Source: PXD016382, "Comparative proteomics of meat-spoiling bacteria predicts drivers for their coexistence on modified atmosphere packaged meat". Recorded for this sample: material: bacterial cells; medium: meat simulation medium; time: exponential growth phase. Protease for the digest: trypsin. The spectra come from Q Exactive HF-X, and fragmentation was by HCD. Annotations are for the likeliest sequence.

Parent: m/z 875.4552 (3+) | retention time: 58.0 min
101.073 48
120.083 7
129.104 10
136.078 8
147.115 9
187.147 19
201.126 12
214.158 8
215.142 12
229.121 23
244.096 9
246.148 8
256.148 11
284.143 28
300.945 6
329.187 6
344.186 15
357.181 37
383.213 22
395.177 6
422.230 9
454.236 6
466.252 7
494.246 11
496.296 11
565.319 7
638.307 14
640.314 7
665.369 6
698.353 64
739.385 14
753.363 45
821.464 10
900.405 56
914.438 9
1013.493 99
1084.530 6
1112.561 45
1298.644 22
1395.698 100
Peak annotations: 147.115 [y(1) +K], 914.438 [y(7)], 1084.530 [y(18)++], 215.142 [b(2) +TI], 344.186 [b(3) +E], 665.369 [b(6) +LHA], 129.104 [y(1)-H2O], 187.147 [a(2)], 120.083 [Imm-F], 136.078 [Imm-Y]
Leading candidate: TIELHALTKPDFNMVDYVFNEK
Conf.: tentative
Not ruled out: TIEIHALTKPDFNMVDYVFNEK (tentative)
Measured neutral mass: 2623.344 Da